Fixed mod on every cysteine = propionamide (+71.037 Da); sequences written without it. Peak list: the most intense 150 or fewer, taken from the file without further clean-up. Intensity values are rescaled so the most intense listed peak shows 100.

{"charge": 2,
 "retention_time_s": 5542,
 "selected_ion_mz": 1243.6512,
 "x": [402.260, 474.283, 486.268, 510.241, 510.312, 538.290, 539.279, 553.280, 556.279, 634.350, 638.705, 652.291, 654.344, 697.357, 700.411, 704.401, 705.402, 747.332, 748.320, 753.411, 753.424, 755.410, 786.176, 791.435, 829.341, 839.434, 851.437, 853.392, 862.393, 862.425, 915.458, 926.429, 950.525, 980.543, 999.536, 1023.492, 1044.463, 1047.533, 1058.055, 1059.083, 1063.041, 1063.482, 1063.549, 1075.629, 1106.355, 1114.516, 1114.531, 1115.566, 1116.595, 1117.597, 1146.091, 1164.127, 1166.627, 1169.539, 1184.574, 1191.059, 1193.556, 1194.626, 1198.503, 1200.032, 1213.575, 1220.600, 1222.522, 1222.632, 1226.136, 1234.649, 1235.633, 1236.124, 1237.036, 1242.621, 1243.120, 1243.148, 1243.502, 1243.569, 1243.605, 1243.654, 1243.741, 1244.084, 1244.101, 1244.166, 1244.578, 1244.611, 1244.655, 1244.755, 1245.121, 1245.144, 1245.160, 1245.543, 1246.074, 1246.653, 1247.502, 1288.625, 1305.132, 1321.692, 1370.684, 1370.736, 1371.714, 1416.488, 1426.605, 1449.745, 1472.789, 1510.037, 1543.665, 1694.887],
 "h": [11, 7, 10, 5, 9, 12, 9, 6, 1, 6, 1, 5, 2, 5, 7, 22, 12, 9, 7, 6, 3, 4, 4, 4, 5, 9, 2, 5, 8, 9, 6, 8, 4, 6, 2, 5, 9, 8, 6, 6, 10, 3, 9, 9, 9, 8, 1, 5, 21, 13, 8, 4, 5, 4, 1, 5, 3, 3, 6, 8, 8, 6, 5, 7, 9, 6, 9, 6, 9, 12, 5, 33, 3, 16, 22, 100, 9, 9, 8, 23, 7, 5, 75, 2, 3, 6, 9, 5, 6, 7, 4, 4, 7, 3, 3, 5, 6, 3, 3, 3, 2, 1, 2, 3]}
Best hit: LAADPSVVNLGQGFPDISPPTYVK as its M+1 isotope [medium] or LAADPSVVNLGQ[+0.9840]GFPDISPPTYVK [very low]
Deamidation and a 13C precursor both add about 1 Da.
Protein: Kynurenine--oxoglutarate transaminase 3 (KYAT3, Q6YP21)
Species: Homo sapiens
Measured neutral mass: 2485.288 Da (M+1 peak)
Ions assigned (first sequence):
b7+: 654.344
y6+: 704.401
y6+ iso1: 705.402
b8+: 753.411
y7+: 791.435
b10+: 980.543
y20++: 1058.055
y21++: 1115.566
y10+: 1116.595
y10+ iso1: 1117.597
b13+: 1222.632
prec-NH3++: 1234.649
prec++: 1243.148
y11-NH3+: 1246.653
b15-NH3+: 1449.745
b17+: 1694.887

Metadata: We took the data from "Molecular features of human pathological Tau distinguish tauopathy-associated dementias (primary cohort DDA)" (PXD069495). Sample from Homo sapiens. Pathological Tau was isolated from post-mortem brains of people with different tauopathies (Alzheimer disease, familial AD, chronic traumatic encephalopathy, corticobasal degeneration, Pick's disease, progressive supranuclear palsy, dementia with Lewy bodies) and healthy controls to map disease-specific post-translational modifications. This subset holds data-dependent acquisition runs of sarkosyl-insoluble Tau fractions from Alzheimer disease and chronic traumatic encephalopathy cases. Sample details: material: cerebral cortex; clinical group: chronic traumatic encephalopathy; extract: sarkosyl-insoluble fraction. Protease: trypsin. Instrument | timsTOF Pro.